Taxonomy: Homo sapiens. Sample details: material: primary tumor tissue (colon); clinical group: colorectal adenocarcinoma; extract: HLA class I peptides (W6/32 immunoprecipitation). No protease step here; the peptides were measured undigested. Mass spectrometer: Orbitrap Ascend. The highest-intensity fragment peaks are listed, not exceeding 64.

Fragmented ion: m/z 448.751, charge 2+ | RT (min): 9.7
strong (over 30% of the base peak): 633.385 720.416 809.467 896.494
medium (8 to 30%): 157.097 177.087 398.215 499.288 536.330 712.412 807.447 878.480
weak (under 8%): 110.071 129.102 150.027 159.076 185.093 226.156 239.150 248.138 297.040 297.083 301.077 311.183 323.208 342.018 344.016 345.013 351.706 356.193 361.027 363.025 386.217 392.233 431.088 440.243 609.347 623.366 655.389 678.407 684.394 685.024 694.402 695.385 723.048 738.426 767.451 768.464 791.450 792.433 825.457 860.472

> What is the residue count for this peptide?
9 residues long.

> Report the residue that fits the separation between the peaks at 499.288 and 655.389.
With a residue mass of 156.101, arginine (R) matches the gap of 156.101.

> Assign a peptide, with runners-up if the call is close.
SPGRPPKSA
Estimated confidence: 99%
Also possible: -

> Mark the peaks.
177.09 (y2 +SA) | 499.29 (y5 +PPK) | 655.39 (y6 +R) | 712.41 (y7 +G) | 809.47 (y8 +P) | 185.09 (b2 +SP) | 398.22 (b4 +GR) | 248.14 (b5++ +P) | 720.42 (b7 +PK) | 807.45 (b8 +S) | 159.08 (y2-H2O) | 694.40 (y7-H2O) | 695.39 (y7-NH3) | 791.45 (y8-H2O) | 792.43 (y8-NH3) | 351.71 (b7-H2O++) | 157.10 (a2) | 896.49 (precursor) | 226.16 (int. PK) | 311.18 (int. PGR) | 323.21 (int. PPK) | 633.39 (int. PGRPPK)

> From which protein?
Delta(14)-sterol reductase LBR (LBR, Q14739), residues 86 to 94.

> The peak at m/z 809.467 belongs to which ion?
For m/z 809.467, the assignment is y8: the last 8 residues (PGRPPKSA), charge 1+.

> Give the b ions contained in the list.
b2, b4, b5, b7 and b8.

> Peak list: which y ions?
y2, y5, y6, y7 and y8.